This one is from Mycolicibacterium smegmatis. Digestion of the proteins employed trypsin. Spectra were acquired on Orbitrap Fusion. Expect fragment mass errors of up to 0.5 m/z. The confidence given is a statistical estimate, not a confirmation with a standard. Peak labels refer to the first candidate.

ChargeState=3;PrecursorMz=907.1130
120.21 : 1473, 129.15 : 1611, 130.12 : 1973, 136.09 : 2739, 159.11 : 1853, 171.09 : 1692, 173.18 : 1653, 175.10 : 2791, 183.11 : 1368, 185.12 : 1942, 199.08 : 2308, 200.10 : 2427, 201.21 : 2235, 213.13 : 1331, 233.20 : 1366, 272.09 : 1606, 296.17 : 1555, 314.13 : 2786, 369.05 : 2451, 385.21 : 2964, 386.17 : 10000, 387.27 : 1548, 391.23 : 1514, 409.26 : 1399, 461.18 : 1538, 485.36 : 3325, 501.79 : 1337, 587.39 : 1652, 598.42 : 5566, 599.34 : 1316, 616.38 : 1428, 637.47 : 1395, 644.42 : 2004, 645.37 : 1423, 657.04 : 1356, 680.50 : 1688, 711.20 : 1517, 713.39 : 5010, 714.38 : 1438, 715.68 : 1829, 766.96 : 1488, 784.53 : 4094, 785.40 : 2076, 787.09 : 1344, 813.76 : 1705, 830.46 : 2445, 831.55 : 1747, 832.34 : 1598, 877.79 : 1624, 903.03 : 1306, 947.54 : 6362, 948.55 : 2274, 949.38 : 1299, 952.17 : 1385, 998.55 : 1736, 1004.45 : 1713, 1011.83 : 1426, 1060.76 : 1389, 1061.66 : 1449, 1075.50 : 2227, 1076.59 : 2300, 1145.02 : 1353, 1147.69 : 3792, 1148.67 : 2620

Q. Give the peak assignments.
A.
m/z 386.17: y3
m/z 947.54: y8
m/z 598.42: y5
m/z 713.39: y6
m/z 784.53: y7
m/z 1147.69: y10
m/z 485.36: y4
m/z 175.10: y1
m/z 136.09: immonium Y
m/z 1148.67: y10 iso1
m/z 830.46: b17(2+) or b8-H2O
m/z 948.55: y8 iso1
m/z 1075.50: b11
m/z 785.40: y7 iso1
m/z 1004.45: b10
m/z 387.27: y3 iso1
m/z 1061.66: b21(2+)
m/z 714.38: y6 iso1
m/z 637.47: b13(2+)
m/z 1060.76: y9
m/z 233.20: b2
m/z 787.09: b16(2+)
m/z 599.34: y5 iso1

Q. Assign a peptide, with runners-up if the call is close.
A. TMKDGEGEGVAPTDALSIYADLVPNR
Estimated probability: 99%

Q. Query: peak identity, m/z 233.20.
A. m/z 233.20 is labelled b2, which refers to the first 2 residues (TM), charge 1+.